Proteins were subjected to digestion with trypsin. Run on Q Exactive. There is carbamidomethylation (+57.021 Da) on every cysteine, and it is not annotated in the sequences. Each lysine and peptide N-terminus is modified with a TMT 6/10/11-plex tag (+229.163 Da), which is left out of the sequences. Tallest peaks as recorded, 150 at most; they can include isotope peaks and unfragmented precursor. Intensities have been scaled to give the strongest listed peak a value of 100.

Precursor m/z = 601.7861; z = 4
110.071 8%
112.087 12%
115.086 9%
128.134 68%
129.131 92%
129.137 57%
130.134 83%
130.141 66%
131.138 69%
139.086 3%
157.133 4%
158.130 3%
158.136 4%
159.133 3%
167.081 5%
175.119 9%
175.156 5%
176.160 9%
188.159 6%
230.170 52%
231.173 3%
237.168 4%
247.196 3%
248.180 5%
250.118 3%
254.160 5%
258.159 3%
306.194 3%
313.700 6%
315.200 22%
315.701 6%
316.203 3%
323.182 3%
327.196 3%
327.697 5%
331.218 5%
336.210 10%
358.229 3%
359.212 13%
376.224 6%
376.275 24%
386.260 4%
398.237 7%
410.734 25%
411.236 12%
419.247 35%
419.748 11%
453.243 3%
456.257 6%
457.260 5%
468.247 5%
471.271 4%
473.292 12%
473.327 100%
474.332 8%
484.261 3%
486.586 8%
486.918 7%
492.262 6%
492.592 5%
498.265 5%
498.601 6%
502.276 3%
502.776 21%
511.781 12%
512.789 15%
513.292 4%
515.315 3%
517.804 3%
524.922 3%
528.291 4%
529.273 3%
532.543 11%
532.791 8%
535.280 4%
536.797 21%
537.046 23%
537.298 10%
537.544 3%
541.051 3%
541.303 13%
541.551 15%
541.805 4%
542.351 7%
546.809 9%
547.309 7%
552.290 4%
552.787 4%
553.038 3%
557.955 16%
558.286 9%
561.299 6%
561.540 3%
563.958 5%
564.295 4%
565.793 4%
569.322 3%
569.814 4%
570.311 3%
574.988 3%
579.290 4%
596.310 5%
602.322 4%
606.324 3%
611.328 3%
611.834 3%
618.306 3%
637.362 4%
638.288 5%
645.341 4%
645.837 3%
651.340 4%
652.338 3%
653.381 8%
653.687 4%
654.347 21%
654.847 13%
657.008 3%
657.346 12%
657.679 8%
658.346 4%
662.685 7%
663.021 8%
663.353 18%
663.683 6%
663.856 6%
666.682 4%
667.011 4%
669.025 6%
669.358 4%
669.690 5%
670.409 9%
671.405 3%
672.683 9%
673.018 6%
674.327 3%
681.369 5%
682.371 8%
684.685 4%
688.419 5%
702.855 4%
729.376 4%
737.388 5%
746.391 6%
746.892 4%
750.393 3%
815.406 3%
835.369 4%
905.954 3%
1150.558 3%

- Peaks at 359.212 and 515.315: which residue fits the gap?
  Gap of 156.103 observed, consistent with residue mass 156.101 for arginine (R).

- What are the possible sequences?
  ERRPS[Phospho]PGEM[Oxidation]RDQS[Phospho]PK
Confidence: high

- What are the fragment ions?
  y1 376.275, y2 473.327, y2++ 237.168, b1 359.212, b2 515.315, b2++ 258.159, b3++ 336.210, y3-H3PO4 542.351, y4-H3PO4 670.409, y6-H3PO4++ 471.271, b3-NH3++ 327.697, b4-NH3++ 376.224, b5-H3PO4++ 419.247, a1 331.218, imm. R-NH3 112.087, cleaved tag 230.170, reporter ion 128.134, reporter ion 129.131, reporter ion 129.137, reporter ion 130.134, reporter ion 130.141, reporter ion 131.138, cleaved tag isotope 231.173, b5-H3PO4++ isotope 419.748, y2 isotope 474.332

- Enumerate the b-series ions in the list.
  b1, b2 and b3.

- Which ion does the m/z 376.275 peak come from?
  At m/z 376.275: y1, corresponding to the last residue (K), charge 1+.